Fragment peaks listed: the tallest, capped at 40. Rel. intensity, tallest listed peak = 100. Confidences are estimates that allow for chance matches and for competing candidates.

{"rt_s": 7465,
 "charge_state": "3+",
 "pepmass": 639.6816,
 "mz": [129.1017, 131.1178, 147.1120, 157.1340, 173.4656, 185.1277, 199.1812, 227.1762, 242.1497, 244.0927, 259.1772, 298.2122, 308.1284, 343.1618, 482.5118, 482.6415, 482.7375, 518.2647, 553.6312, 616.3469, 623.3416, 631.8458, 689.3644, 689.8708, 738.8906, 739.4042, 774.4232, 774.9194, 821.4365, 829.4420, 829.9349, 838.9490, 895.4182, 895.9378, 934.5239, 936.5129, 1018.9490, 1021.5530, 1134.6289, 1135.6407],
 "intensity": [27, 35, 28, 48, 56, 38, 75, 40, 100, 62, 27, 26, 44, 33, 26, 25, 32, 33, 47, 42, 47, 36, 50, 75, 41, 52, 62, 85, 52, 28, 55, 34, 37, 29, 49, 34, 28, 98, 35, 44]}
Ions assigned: 147.11 = y1, 308.13 = y2, 518.26 = y4, 821.44 = y6, 934.52 = y7, 1021.55 = y8, 1134.63 = y9, 631.85 = y10²⁺, 689.36 = y11²⁺, 738.89 = y12²⁺, 774.42 = y13²⁺, 242.15 = b3, 129.10 = y1-H2O, 623.34 = y10-NH3²⁺, 829.44 = y14-H2O²⁺, 829.93 = y14-NH3²⁺, 157.13 = internal AL-CO, 185.13 = internal AL, 244.09 = internal DQ, 343.16 = internal VDQ, 689.87 = y11²⁺ 13C, 774.92 = y13²⁺ 13C, 1135.64 = y9 13C
Likeliest peptide: GALQAVDQLSLFRPLC(cm)K, confident, 99%
Modified residues: carboxymethylation on C16
Formula: C85H141N23O25S
Precursor error: +2.1 ppm
Intensity explained: 64%
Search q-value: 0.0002
Stretches of unproven order: G1-L3, F12-R13, P14-L15

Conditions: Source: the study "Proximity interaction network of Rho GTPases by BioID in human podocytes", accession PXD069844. In terms of species, the sample is from Homo sapiens. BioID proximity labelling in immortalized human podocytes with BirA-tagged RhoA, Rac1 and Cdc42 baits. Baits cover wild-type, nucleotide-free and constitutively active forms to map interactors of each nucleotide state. The protein sample was treated with trypsin for digestion. Note that the instrument was Orbitrap Fusion.